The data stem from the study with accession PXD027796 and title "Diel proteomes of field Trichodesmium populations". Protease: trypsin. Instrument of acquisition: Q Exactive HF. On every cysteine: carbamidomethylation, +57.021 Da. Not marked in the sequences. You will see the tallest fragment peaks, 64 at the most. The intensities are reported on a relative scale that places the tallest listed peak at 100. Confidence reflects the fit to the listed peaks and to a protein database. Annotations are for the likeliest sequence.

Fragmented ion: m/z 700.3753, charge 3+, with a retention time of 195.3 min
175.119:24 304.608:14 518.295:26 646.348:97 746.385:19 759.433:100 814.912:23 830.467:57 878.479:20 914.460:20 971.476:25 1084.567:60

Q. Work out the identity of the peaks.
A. [(175.12, "y1 +R"), (518.30, "y4 +TIE"), (646.35, "y5 +Q"), (759.43, "y6 +I"), (830.47, "y7 +A"), (878.48, "y16²⁺"), (914.46, "b8"), (971.48, "b9 +G"), (1084.57, "b10 +L")]

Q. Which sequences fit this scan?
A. DDLETRLAGLNAAIQTIER (very strong, 99%)

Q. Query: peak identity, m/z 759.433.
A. Peak m/z 759.433 -> y6: the last 6 residues (IQTIER), charge 1+.